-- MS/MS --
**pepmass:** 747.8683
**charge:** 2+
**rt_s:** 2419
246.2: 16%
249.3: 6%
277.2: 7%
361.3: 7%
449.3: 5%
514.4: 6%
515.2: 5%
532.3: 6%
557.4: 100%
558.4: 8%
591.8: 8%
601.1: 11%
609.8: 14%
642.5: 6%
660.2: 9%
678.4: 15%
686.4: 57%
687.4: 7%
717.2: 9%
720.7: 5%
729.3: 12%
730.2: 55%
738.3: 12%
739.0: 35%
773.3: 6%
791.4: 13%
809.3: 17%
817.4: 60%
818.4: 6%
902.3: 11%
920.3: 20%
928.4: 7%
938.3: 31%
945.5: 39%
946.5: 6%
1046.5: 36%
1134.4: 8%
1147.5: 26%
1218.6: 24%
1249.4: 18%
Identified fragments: 557.4 (y(5)); 817.4 (y(7)); 686.4 (y(6)); 945.5 (y(8)); 1046.5 (y(9)); 739.0 (parent-18^2); 938.3 (b(8)); 1147.5 (y(10)); 1218.6 (y(11)); 920.3 (b(8)-18); 809.3 (b(7)); 246.2 (y(2)); 678.4 (b(6)); 609.8 (y(11)^2); 791.4 (b(7)-18); 601.1 (y(11)-18^2); 660.2 (b(6)-18); 558.4 (y(5) iso1); 1134.4 (b(10)); 277.2 (b(2)); 687.4 (y(6) iso1); 361.3 (y(3)); 928.4 (y(8)-17); 946.5 (y(8) iso1); 532.3 (b(5)-18); 818.4 (y(7) iso1); 249.3 (a(2)); 449.3 (b(4))
Sequences that fit:
1. YLATTQMEPVDAR: very strong, 99%
PTMs: none | Error: +2.4 ppm | Intensity explained: 79% | Backbone bonds with an ion: 9 of 12 | Order not shown by the fragments: Y1-L2, P9-V10, A12-R13

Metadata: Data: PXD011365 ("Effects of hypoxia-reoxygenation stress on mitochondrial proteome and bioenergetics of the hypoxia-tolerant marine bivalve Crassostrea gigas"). Derived from Magallana gigas. The sample: material: gill mitochondria. Digested with trypsin. Note that fragmentation was by CID. MS2 resolution: low (0.5 m/z tolerance).